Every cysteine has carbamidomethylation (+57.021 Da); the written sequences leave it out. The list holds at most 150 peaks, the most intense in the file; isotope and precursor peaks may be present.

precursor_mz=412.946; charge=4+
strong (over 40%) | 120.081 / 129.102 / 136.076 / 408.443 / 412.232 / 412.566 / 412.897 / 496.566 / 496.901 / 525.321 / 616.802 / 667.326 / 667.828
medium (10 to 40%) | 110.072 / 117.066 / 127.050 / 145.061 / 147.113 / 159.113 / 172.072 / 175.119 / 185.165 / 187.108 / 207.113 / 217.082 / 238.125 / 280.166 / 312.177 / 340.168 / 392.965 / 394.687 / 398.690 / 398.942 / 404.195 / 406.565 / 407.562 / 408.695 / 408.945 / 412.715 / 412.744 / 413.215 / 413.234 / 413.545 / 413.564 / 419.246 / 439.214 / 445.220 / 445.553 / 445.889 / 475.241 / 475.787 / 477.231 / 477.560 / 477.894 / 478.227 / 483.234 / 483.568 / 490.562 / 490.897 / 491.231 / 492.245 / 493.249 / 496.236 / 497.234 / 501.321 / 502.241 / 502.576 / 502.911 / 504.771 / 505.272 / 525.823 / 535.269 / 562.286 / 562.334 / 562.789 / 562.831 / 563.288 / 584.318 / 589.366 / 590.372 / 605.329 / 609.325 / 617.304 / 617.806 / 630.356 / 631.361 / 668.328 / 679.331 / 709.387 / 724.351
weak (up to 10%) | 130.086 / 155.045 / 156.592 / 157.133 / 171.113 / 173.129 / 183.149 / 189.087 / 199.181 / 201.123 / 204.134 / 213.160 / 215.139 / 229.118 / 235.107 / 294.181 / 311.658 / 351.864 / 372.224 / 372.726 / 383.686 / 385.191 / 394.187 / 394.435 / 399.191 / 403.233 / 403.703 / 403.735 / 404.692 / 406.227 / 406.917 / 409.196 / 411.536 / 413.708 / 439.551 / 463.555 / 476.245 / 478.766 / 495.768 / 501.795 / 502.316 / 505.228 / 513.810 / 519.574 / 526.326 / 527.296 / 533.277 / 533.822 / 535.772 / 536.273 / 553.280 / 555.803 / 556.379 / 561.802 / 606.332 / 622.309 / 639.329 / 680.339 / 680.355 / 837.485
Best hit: GSGNTYRFSGFYHR [0.99]
Elemental formula: C74H101N23O21 | Theoretical neutral mass: 1647.7542 Da | Intensity explained: 36% | Bond coverage: 12 of 13 | Precursor neutral mass: 1647.755 Da | Stretches of unproven order: R7-F8
Matched peaks: 110.07 imm H | 117.07 a2 | 120.08 imm F | 127.05 b2-H2O | 136.08 imm Y | 145.06 b2 | 156.59 y2²⁺ | 175.12 y1 | 238.13 y3²⁺ | 311.66 y4²⁺ | 312.18 y2 | 340.17 y5²⁺ | 383.69 y6²⁺ | 398.69 y13⁴⁺ | 398.94 y13⁴⁺ M+1 | 399.19 y13⁴⁺ M+2 | 408.44 prec-H2O⁴⁺ | 408.70 prec-H2O⁴⁺ M+1 | 408.95 prec-H2O⁴⁺ M+2 | 409.20 prec-H2O⁴⁺ M+3 | 445.22 y10³⁺ | 445.55 y10³⁺ M+1 | 445.89 y10³⁺ M+2 | 475.24 y3 | 476.25 y3 M+1 | 483.23 y11³⁺ | 483.57 y11³⁺ M+1 | 502.24 y12³⁺ | 502.58 y12³⁺ M+1 | 502.91 y12³⁺ M+2 | 505.23 b10-H2O²⁺ | 535.27 y8²⁺ | 535.77 y8²⁺ M+1 | 536.27 y8²⁺ M+2 | 616.80 y9²⁺ | 617.30 y9²⁺ M+1 | 617.81 y9²⁺ M+2 | 622.31 y4 | 667.33 y10²⁺ | 667.83 y10²⁺ M+1 | 668.33 y10²⁺ M+2 | 679.33 y5 | 680.34 y5 M+1 | 724.35 y11²⁺

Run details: The spectra were recorded with HCD fragmentation. Origin: chemical peptide synthesis.